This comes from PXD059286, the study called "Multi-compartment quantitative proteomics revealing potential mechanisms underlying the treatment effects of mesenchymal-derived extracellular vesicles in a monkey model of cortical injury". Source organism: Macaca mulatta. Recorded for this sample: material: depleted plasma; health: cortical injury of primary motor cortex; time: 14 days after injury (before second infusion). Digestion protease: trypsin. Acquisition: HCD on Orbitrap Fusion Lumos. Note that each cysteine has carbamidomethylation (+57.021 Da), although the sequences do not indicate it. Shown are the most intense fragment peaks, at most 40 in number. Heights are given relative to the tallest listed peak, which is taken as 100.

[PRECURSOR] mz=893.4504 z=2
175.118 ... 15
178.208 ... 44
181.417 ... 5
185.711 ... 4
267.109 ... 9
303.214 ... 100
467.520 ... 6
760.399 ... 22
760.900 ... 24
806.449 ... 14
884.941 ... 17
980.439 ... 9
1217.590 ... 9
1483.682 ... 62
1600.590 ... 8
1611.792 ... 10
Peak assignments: 175.118 is y1; 267.109 is b2; 303.214 is y2; 760.399 is y13++; 760.900 is y13++ isotope; 806.449 is y7; 884.941 is parent-NH3++; 980.439 is b8; 1483.682 is b13; 1611.792 is b14
Best candidate: HEPHEHGRPPPPDKR
Chance of being right: 85%
Mods: none; Calculated mass: 1784.8819 Da; Precursor mass error: +2.4 ppm; Share of listed intensity explained: 79%; Bonds covered: 4 of 14; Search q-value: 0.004